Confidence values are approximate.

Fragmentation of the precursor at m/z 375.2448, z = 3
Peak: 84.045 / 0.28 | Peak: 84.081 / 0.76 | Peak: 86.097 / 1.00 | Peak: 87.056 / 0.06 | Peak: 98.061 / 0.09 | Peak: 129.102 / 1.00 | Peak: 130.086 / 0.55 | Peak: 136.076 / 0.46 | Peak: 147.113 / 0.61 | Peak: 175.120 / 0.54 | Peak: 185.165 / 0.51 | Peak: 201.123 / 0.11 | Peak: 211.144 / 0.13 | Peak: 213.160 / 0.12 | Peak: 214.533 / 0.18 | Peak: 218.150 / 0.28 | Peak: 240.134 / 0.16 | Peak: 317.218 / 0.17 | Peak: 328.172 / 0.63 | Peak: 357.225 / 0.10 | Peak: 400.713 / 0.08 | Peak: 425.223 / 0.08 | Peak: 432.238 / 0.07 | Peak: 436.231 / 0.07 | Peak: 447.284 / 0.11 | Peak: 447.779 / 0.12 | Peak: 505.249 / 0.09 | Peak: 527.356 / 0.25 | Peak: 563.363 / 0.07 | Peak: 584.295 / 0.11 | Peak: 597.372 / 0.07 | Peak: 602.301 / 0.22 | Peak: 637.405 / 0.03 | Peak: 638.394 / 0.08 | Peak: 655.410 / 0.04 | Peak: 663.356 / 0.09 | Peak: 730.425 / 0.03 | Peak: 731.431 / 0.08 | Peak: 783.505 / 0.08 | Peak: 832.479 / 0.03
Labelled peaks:
y1 +K 147.113
y2 +A 218.150
y3 +V 317.218
y5 +PL 527.356
y6 +Q 655.410
y7 +K 783.505
b2 +VL 213.160
b5 +QKQ 597.372
y1-H2O 129.102
y1-NH3 130.086
y2-NH3 201.123
y6-NH3 638.394
y8-NH3++ 447.779
a2 185.165
int(PL) 211.144
immonium Q-NH3 84.045
immonium K-NH3 84.081
immonium L/I 86.097
Best match: VLQKQPLVAK
Certainty: firm
Formula: C52H94N14O13
Calculated mass: 1122.7125 Da
Explained intensity: 65%
Backbone bonds with an ion: 7 of 9
Precursor neutral mass: 1122.713 Da
Stretches of unproven order: V1-L2, P6-L7
Likely interfering peptide: NRGPPPSWGR, 3+, precursor 375.20. Ions: y1 175.120, b3 328.172, b4 425.223, y4 505.249, y5 602.301

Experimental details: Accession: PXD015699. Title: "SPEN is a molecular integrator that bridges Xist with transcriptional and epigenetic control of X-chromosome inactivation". Organism: Mus musculus. Experimental condition: material: nuclear extract; extract: GFP-trap immunoprecipitate. Enzyme used for proteolysis: trypsin. MS2 spectra: HCD, acquired on Q Exactive HF-X.